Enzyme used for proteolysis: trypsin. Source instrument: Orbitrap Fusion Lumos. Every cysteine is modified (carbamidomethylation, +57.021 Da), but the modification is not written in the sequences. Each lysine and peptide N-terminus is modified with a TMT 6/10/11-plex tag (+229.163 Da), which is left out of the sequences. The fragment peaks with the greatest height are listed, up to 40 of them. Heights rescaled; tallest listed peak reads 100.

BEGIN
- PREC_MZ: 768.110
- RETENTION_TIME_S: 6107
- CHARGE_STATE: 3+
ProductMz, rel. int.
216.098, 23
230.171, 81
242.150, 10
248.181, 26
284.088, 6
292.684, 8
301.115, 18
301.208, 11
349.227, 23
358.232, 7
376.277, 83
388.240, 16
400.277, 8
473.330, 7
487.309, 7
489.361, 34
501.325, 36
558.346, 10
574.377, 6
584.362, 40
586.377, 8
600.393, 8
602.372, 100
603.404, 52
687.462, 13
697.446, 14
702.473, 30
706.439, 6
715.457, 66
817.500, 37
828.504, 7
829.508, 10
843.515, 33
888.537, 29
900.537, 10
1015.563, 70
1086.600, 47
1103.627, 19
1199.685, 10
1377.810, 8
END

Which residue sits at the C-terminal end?
K, lysine.

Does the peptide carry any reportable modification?
No, nothing to report.

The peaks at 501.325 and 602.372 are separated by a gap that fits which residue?
The residue mass of threonine (T) is 101.048, which matches the gap of 101.047.

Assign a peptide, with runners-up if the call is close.
1) GTLTLQGDALSQADVNLK, 0.99

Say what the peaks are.
376.28 → y1
489.36 → y2
603.40 → y3
702.47 → y4
817.50 → y5
888.54 → y6
1103.63 → y8
388.24 → b2
501.33 → b3
602.37 → b4
715.46 → b5
843.52 → b6
900.54 → b7
1015.56 → b8
1086.60 → b9
1199.69 → b10
586.38 → y3-NH3
584.36 → b4-H2O
697.45 → b5-H2O
473.33 → a3
574.38 → a4
687.46 → a5
216.10 → int. SQ
242.15 → int. LQ
301.12 → int. QGD
230.17 → whole tag

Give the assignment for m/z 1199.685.
m/z: 1199.685 | Ion: b10 | Description: the first 10 residues (GTLTLQGDAL), charge 1+

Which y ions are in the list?
y1, y2, y3, y4, y5, y6 and y8.